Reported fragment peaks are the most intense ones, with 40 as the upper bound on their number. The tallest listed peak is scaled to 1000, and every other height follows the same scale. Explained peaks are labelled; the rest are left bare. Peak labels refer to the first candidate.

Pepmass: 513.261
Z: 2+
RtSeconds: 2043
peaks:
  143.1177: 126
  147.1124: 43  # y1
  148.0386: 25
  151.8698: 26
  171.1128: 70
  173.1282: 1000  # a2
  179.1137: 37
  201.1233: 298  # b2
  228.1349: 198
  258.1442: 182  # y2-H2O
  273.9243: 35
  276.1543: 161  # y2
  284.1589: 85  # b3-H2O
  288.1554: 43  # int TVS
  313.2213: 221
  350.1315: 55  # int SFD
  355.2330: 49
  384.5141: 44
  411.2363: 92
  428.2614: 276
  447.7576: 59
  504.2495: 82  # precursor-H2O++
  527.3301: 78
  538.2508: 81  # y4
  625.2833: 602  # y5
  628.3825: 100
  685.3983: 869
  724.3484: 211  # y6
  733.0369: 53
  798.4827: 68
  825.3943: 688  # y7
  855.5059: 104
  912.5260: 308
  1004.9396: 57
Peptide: SLTVSFDEK, 0.99
Modified residues: none
Formula: C45H72N10O17
Calculated mass: 1024.5077 Da
Share of listed intensity explained: 55%
Backbone bonds with an ion: 6 of 8
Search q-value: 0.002
Protein's organism: Arabidopsis thaliana

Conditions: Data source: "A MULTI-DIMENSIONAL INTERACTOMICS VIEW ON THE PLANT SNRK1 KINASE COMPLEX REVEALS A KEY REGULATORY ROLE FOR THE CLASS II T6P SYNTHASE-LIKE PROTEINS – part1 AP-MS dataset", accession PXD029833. The origin of the sample is Arabidopsis thaliana. Digestion protease: trypsin.